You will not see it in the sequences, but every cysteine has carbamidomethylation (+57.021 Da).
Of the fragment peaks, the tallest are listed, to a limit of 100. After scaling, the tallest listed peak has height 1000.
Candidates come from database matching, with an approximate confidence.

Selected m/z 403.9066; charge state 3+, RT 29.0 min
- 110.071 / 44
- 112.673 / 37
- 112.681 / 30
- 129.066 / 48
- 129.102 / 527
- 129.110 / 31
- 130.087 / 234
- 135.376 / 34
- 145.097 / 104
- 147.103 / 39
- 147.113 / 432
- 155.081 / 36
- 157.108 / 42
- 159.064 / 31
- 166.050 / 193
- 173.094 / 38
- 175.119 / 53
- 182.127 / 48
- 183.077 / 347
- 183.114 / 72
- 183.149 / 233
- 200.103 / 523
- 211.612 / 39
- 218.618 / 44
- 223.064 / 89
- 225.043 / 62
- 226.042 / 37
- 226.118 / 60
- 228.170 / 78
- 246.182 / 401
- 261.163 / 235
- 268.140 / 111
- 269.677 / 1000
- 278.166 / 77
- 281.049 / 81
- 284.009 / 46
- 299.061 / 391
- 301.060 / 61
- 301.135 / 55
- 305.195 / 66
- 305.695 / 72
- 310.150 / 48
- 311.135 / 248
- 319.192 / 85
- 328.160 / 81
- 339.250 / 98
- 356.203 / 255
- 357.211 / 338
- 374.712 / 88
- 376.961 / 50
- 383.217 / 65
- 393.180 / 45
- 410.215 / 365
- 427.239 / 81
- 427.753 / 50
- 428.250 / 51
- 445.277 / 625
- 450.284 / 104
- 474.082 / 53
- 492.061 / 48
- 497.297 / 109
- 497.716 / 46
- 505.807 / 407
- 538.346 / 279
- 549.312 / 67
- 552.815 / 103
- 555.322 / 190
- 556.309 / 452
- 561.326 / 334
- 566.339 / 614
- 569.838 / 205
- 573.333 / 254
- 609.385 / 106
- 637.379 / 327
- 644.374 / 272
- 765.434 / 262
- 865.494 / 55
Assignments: 147.113 -> y1 | 246.182 -> y2 | 445.277 -> y4 | 573.333 -> y5 | 644.374 -> y6 | 427.753 -> y8^2 | 505.807 -> y9^2 | 569.838 -> y10^2 | 200.103 -> b2 | 356.203 -> b3 | 566.339 -> b5 | 637.379 -> b6 | 319.192 -> b6^2 | 765.434 -> b7 | 383.217 -> b7^2 | 129.102 -> y1-H2O | 130.087 -> y1-NH3 | 228.170 -> y2-H2O | 357.211 -> y3-NH3 | 428.250 -> y4-NH3 | 556.309 -> y5-NH3 | 497.297 -> y9-NH3^2 | 561.326 -> y10-NH3^2 | 183.077 -> b2-NH3 | 218.618 -> b4-NH3^2 | 549.312 -> b5-NH3 | 374.712 -> b7-NH3^2 | 538.346 -> a5 | 609.385 -> a6 | 328.160 -> int(QAQ)
Candidate: AQRPLAQAQVK - 0.99
Modifications: none
Theoretical neutral mass: 1208.6990 Da
Measured neutral mass: 1208.698 Da
Stretches of unproven order: P4-L5, A8-Q9

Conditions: organism=Homo sapiens. Ions fragmented via HCD.